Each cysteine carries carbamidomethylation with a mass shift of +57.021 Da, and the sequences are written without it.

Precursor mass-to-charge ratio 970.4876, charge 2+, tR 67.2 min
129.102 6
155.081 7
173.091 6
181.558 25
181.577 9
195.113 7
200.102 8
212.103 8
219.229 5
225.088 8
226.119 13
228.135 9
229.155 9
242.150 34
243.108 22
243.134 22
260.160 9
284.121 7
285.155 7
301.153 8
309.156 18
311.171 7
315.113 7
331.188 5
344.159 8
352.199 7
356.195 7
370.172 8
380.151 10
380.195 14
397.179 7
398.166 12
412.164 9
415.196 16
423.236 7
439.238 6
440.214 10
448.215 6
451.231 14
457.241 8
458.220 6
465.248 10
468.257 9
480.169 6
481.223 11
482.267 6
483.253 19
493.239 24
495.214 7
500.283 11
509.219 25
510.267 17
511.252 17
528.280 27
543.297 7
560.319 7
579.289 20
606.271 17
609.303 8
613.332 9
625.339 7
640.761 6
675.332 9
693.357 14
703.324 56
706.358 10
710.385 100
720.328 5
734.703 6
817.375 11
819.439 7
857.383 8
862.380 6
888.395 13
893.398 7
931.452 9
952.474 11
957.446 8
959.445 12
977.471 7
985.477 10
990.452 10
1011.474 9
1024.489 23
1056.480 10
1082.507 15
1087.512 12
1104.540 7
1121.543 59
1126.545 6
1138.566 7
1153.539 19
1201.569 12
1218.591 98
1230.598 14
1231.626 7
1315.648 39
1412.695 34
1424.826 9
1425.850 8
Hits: {"ATAGNIPPPPPGCPPNAAQL": "very high"}
Modifications: only the fixed ones
Calculated monoisotopic mass: 1938.9622 Da
Precursor error: -0.8 ppm
Matched intensity: 59%
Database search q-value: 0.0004
Protein: DAZ-associated protein 2 (DAZAP2, Q15038)
Residues: 120-139
Species: Homo sapiens
Neutral mass: 1938.961 Da
Cleavage: one end was not made by the enzyme
Ion assignments:
  155.081 b2-18
  173.091 b2
  195.113 internal-PP
  200.102 internal-AQ
  212.103 internal-PN
  226.119 b3-18
  228.135 internal-NI
  242.150 y2-18
  243.108 internal-AGN
  243.134 y2-17
  260.160 y2
  285.155 internal-GNI
  301.153 b4
  309.156 internal-PPN
  315.113 internal-PGC
  344.159 internal-TAGN
  356.195 internal-AGNI
  380.195 internal-PPNA
  397.179 b5-18
  398.166 b5-17
  412.164 internal-PPGC
  415.196 b5
  451.231 internal-PPNAA
  500.283 a6
  509.219 internal-PPPGC
  510.267 b6-18
  511.252 b6-17
  528.280 b6
  543.297 internal-PPPPPG
  579.289 internal-PPNAAQ
  606.271 internal-PPPPGC
  613.332 y6
  625.339 b7
  693.357 y7-17
  710.385 y7
  819.439 b9
  1024.489 y10
  1121.543 y11
  1201.569 y12-17
  1218.591 y12
  1230.598 b13
  1315.648 y13
  1412.695 y14

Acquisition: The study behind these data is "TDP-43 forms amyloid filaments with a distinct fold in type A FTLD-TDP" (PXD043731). Sample from Homo sapiens. The proteins underwent chymotrypsin digestion. Which instrument and fragmentation? Orbitrap Eclipse and HCD.